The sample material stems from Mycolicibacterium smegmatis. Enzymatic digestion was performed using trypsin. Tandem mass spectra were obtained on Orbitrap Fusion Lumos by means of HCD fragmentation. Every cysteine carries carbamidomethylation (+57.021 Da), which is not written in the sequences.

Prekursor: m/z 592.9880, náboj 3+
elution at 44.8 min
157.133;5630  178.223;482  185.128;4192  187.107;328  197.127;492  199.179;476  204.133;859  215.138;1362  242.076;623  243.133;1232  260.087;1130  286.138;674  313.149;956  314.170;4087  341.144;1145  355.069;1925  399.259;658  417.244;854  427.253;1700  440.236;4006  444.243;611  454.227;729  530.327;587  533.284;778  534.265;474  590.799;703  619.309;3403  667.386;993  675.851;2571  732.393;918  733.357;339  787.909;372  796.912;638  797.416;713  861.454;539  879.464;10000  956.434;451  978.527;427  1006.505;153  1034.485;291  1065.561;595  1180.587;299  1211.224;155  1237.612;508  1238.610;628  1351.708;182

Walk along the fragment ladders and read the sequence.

Precursor: m/z 592.9880; charge: 3+; neutral mass: 1775.942 Da.

y ions: C-terminus first, starting mass water plus a proton (19.018):
y2 204.133: +185.115 = perhaps G + K (order unknown)
y ion 417.244: +213.111 = perhaps G + R, or N + V (order unknown)
y ion 530.327: +113.083 = L/I
y ion 667.386: +137.059 = H
y ion 879.464: +212.078 = perhaps D + P (order unknown)
y ion 978.527: +99.063 = V
y ion 1065.561: +87.034 = S
y ion 1180.587: +115.026 = D
y ion 1237.612: +57.025 = G
Going from the last y ion to the whole peptide (MH+): 539.34 = an unassigned stretch

b ladder (N-terminus first), start = proton (1.007):
b2 185.128: +184.121 = perhaps A + L/I (order unknown)
b3 314.170: +129.042 = E
b4 427.253: +113.083 = L/I

Joining the ladders at b 427.253 and y 1237.612: 113.09 = L/I

Putting the steps together: {184.121}ELLGDSV{212.078}HL{213.111}{185.115}. This is not a full sequence. Any L could be I.

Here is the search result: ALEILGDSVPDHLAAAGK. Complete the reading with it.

Gap 184.121 -> AL (184.121)
Gap 212.078 -> PD (212.080)
Gap 213.111 -> AAA (213.111)
Gap 185.115 -> GK (185.116)
The peptide's calculated mass is 1775.942 Da.

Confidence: firm
Annotated peaks:
204.133  y2
417.244  y5
530.327  y6
667.386  y7
879.464  y9
440.236  y9^2
978.527  y10
1065.561  y11
533.284  y11^2
1180.587  y12
590.799  y12^2
1237.612  y13
619.309  y13^2
675.851  y14^2
732.393  y15^2
796.912  y16^2
185.128  b2
314.170  b3
427.253  b4
187.107  y2-NH3
861.454  y9-H2O
787.909  y16-H2O^2
157.133  a2
399.259  a4
197.127  int VP
215.138  int LE-CO
242.076  int GDS-H2O
243.133  int LE
260.087  int GDS
286.138  int LGD
534.265  int PDHLA
797.416  y16^2 iso1
1238.610  y13 iso1